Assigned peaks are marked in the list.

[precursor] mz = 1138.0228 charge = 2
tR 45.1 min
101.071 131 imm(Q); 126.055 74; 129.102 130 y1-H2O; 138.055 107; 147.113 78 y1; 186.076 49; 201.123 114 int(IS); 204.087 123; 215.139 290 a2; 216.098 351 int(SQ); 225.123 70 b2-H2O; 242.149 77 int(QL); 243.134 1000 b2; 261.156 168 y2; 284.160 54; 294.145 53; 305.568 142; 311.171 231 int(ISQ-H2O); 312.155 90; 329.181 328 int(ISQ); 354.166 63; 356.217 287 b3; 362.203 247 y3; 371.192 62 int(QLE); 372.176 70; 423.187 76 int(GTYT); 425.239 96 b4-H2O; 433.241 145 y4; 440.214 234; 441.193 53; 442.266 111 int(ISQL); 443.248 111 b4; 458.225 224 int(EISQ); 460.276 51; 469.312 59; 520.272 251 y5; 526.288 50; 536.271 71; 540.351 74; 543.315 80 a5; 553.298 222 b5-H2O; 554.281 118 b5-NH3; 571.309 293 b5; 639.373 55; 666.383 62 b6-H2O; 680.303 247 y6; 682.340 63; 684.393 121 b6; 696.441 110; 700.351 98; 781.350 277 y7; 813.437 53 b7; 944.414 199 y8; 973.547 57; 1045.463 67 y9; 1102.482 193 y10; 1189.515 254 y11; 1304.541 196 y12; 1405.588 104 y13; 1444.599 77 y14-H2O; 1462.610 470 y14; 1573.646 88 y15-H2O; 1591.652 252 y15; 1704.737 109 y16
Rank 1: LEISQLEGTDSGTYTC(+57.02)SATNK
How sure: very strong
Competing matches: none
Mods: carbamidomethylation on C16; Molecular formula: C93H151N25O39S; Precursor mass error: -0.5 ppm; Backbone bonds with an ion: 19 of 20; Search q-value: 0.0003; Protein: Titin (Ttn, A2ASS6); Stretches of unproven order: L1-E2

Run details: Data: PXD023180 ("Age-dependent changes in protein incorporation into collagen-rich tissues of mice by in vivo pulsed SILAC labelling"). The sample material stems from Mus musculus. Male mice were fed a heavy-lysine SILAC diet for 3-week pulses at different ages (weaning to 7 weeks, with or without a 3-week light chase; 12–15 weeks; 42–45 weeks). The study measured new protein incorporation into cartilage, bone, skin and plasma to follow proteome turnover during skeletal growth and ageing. Sample conditions: treatment: pulsed SILAC heavy lysine diet. The protein sample was treated with trypsin for digestion. Fragmentation by HCD.